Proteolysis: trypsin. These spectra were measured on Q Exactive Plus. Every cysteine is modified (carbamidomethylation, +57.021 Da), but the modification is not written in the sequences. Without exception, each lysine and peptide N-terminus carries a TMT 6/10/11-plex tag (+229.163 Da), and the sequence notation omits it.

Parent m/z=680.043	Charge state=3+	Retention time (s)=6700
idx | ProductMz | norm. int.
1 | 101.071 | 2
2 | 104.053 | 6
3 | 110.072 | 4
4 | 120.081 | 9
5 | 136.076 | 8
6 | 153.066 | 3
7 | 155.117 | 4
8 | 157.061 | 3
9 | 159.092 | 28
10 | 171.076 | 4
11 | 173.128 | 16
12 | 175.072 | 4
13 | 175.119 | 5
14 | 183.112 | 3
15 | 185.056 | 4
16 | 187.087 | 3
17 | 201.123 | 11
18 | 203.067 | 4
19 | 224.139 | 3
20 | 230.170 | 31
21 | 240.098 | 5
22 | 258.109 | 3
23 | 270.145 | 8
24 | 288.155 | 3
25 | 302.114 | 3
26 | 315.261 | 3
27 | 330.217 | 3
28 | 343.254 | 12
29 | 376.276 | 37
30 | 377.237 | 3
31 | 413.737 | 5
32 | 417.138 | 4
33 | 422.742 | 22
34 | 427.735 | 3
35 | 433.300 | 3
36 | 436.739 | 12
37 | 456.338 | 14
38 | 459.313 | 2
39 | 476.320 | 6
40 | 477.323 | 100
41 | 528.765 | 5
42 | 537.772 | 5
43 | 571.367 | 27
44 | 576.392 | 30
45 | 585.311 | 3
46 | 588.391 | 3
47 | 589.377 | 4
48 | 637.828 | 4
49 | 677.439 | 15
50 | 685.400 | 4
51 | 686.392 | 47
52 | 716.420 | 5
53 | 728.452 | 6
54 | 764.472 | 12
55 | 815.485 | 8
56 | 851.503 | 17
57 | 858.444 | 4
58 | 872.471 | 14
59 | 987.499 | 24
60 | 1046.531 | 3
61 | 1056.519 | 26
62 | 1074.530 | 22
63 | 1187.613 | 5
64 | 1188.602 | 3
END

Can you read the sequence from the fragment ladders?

At charge 3+, a precursor m/z of 680.043 gives a neutral mass of 2037.107 Da.

Reading from the C-terminal end, the y series starts at water plus a proton (19.018):
y1 376.276: +357.258 = K(+229.16)
y2 477.323: +101.047 = T
y3 576.392: +99.069 = V
y4 677.439: +101.047 = T
y5 764.472: +87.033 = S
y6 851.503: +87.031 = S
Subtract the last y ion from the whole peptide (MH+): 1186.61 = a gap, not read here

Take a proton (1.007) as the start and read the b series from the N-terminus:
b1 343.254: +342.247 = L/I with the terminal +229.16
b2 456.338: +113.084 = L/I
b3 571.367: +115.029 = D
b4 686.392: +115.025 = maybe D
b5 872.471: +186.079 = W
b6 987.499: +115.028 = D
b7 1074.530: +87.031 = S
b8 1187.613: +113.083 = L/I

From these steps alone: LLD<115.025>WDSLSSTVTK. Mass does not tell L from I, so L stands for either.

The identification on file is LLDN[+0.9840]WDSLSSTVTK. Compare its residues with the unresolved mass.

N[+0.9840] weighs 115.027, for the gap of 115.025.
Peptide mass: 2037.104 Da (calculated).

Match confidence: 99%
Peak annotations:
376.28  y1 +K
477.32  y2 +T
576.39  y3 +V
677.44  y4 +T
764.47  y5 +S
851.50  y6 +S
343.25  b1 +L
456.34  b2 +L
571.37  b3 +D
686.39  b4 +N[+0.9840]
872.47  b5 +W
987.50  b6 +D
1074.53  b7 +S
1187.61  b8 +L
459.31  y2-H2O
330.22  y4-H2O++
1056.52  b7-H2O
315.26  a1
1046.53  a7
157.06  internal SS-H2O
173.13  internal SL-CO
175.07  internal SS
183.11  internal SL-H2O
185.06  internal DS-H2O
201.12  internal SL
203.07  internal DS
270.15  internal SLS-H2O
288.16  internal SLS
302.11  internal N[+0.9840]W
417.14  internal DN[+0.9840]W
159.09  immonium W
230.17  cleaved tag